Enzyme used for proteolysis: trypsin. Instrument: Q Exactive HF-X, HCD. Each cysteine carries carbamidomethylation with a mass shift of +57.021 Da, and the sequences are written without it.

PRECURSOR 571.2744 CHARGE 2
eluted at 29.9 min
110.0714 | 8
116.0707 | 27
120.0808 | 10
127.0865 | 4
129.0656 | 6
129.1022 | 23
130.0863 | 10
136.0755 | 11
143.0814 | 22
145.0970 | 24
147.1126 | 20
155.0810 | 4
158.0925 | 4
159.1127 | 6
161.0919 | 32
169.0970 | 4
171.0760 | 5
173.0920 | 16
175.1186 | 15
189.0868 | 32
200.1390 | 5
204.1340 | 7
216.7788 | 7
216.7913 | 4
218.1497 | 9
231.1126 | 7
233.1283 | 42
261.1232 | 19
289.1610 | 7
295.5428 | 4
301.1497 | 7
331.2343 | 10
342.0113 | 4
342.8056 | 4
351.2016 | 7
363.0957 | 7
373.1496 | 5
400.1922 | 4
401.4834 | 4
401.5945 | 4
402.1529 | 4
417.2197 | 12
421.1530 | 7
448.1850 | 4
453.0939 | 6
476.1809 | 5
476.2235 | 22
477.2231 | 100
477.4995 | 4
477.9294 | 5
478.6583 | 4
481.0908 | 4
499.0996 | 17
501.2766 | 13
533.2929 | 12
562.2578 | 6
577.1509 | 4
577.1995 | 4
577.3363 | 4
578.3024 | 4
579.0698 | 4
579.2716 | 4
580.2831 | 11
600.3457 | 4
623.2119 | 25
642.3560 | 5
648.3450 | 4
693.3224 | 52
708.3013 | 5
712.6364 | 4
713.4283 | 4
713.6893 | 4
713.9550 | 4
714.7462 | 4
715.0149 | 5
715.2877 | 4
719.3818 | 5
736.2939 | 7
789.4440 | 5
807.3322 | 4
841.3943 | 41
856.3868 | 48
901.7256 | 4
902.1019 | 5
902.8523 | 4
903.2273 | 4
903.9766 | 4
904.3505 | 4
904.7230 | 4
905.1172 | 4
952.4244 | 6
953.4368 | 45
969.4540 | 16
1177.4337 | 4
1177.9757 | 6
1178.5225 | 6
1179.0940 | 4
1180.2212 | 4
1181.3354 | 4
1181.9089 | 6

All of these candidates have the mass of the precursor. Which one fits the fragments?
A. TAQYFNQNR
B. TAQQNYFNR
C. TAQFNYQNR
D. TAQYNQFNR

C, TAQFNYQNR. Ion types: b and y; matched: 7 for A, 6 for B, 9 for C and 6 for D.

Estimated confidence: confident, 99%
Peak assignments: 120.0808 immonium F, 136.0755 immonium Y, 145.0970 a2, 155.0810 b2-H2O, 158.0925 y1-NH3, 173.0920 b2, 175.1186 y1, 289.1610 y2, 301.1497 b3, 400.1922 y3-NH3, 417.2197 y3, 562.2578 b5, 580.2831 y4, 708.3013 b6-NH3, 841.3943 y6, 952.4244 y7-NH3, 969.4540 y7